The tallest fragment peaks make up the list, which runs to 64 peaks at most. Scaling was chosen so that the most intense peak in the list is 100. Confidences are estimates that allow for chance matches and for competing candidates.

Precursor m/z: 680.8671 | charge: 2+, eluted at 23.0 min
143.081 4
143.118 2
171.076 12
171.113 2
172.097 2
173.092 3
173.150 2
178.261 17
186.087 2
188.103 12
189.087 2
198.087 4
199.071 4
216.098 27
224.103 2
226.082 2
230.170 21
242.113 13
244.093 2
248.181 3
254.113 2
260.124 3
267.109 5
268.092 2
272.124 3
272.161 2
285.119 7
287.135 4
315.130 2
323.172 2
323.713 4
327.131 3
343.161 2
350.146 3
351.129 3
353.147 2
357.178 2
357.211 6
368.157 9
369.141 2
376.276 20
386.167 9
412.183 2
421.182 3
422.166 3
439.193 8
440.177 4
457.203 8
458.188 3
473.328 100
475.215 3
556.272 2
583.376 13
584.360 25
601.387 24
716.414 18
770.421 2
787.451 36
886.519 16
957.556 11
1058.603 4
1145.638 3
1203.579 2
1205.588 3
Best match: NTSTAVADQPK[TMT6plex] (firm)
Modified residues: a TMT 6/10/11-plex tag on K11
Monoisotopic mass: 1359.7197 Da
Error: -0.0 ppm
Explained intensity: 79%
Protein: Testin (Tes, A0A9J7KEE1)
Position in protein: 247-257
Fragment annotation:
143.118 → int AV-CO
171.076 → int TS-H2O
171.113 → int AV
173.092 → int TA
188.103 → a2
189.087 → int TS
198.087 → b2-H2O
199.071 → b2-NH3
216.098 → b2
230.170 → cleaved tag
242.113 → int STA-H2O
244.093 → int DQ
260.124 → int STA
272.161 → int TAV
285.119 → b3-H2O
315.130 → int ADQ
357.178 → int AVAD
376.276 → y1
386.167 → b4-H2O
412.183 → int ADQP
457.203 → b5-H2O
458.188 → b5-NH3
473.328 → y2
475.215 → b5
556.272 → b6-H2O
583.376 → y3-H2O
584.360 → y3-NH3
601.387 → y3
716.414 → y4
770.421 → y5-NH3
787.451 → y5
886.519 → y6
957.556 → y7
1058.603 → y8
1145.638 → y9

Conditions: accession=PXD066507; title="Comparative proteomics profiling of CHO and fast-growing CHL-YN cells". The sample material stems from Cricetulus griseus. Recorded for this sample: tmt channels: CHO-K1-IgG cells, CHL-YN-IgG cells, lung tissue (triplicates); fraction: 12. Cleaved with trypsin. The measurements used Orbitrap Fusion Lumos as the mass spectrometer and HCD for fragmentation.